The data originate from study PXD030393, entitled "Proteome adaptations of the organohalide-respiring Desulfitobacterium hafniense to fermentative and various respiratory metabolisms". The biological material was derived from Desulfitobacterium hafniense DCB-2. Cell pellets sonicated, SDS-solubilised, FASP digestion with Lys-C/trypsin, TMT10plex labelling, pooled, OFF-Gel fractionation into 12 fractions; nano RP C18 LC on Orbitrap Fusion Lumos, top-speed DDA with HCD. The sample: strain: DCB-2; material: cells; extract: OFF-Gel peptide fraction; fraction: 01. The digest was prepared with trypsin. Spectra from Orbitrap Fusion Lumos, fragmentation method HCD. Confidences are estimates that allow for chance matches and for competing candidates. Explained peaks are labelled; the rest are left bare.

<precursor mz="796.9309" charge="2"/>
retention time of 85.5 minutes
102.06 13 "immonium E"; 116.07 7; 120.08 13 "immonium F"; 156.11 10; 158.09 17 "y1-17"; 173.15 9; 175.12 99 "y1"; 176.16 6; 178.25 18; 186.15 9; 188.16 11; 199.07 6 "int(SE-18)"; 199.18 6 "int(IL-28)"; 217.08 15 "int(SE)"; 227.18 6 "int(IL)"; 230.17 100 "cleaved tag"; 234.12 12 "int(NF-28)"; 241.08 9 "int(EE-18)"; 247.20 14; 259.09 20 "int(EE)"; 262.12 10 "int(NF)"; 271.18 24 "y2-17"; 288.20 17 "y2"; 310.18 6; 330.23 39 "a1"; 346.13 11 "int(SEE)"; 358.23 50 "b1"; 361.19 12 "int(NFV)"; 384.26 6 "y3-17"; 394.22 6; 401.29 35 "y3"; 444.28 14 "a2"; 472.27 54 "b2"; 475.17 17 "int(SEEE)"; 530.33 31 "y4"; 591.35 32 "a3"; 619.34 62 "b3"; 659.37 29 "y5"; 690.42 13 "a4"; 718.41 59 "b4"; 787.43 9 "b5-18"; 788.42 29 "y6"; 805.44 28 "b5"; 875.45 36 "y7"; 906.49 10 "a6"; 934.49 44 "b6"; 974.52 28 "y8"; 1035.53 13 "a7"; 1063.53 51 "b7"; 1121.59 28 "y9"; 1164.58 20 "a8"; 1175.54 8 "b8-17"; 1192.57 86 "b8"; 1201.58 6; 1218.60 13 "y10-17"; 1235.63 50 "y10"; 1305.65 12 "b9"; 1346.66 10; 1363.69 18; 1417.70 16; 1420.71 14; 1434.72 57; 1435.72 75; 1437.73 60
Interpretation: (tmt)-QNFVSEEEILR, 0.99
Formula: C67[13C]4H114N17[15N]O23 | Calculated mass: 1591.8409 Da | Explained intensity: 79% | Backbone bonds with an ion: 10 of 10 | From protein: Type II secretion system protein E (Dhaf_3555, B8FQB2) | Protein positions: 46-56 | Organism: Desulfitobacterium hafniense